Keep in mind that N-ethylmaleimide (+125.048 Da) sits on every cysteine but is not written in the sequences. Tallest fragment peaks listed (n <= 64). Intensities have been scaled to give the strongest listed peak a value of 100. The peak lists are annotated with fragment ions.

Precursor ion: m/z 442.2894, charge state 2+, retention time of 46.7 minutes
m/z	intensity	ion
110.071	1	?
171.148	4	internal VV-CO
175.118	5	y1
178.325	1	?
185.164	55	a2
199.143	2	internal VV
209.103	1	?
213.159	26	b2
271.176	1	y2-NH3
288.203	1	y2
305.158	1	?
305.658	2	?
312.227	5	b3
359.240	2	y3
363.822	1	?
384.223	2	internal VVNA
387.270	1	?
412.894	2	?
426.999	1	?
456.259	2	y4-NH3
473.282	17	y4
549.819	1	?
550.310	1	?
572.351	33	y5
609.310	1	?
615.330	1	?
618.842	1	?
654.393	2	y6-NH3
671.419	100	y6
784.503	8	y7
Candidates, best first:
  VIVVNAIR (99%)
Modified residues: none
Elemental formula: C40H74N12O10
Monoisotopic mass: 882.5651 Da
Mass error: -0.9 ppm
Matched intensity: 93%
Bond coverage: 7 of 7
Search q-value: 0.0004

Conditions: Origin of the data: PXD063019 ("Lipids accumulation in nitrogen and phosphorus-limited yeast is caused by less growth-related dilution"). Species in the dataset: Yarrowia lipolytica and Rhodotorula toruloides. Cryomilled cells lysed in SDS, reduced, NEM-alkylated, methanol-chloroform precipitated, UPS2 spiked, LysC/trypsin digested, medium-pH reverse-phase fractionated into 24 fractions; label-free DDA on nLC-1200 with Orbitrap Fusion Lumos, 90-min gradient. The proteins were cleaved with trypsin. Fragmentation: HCD.